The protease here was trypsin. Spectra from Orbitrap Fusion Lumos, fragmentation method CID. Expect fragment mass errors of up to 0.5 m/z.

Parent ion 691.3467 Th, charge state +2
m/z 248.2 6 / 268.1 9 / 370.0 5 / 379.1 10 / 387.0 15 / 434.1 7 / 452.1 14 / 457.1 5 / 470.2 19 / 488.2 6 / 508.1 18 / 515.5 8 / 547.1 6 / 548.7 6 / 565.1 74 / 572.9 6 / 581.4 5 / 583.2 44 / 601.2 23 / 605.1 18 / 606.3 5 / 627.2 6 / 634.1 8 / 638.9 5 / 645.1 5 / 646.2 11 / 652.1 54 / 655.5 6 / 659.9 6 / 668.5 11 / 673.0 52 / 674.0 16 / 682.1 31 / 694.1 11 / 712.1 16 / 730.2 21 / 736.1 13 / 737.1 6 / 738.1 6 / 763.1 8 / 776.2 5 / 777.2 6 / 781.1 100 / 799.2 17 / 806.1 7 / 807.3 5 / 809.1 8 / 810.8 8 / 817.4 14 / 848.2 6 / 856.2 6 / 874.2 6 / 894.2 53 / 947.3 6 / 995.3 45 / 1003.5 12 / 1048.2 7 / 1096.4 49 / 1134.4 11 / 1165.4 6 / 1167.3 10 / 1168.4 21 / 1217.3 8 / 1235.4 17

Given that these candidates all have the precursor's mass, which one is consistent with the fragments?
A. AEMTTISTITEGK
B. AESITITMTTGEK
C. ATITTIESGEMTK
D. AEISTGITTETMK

Final answer: C, ATITTIESGEMTK. Matched b and y ion counts: 5 for A, 3 for B, 21 for C and 6 for D.

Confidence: 99%
Peaks accounted for: 268.1 = b3-H2O; 370.0 = b4-NH3; 379.1 = y3; 387.0 = b4; 470.2 = b5-H2O; 488.2 = b5; 508.1 = y4; 547.1 = y5-H2O; 548.7 = y10^2; 565.1 = y5; 583.2 = b6-H2O; 601.2 = b6; 605.1 = y11^2; 634.1 = y6-H2O; 652.1 = y6; 682.1 = prec-H2O^2; 730.2 = b7; 763.1 = y7-H2O; 781.1 = y7; 799.2 = b8-H2O; 817.4 = b8; 856.2 = b9-H2O; 874.2 = b9; 894.2 = y8; 995.3 = y9; 1003.5 = b10; 1096.4 = y10; 1134.4 = b11; 1235.4 = b12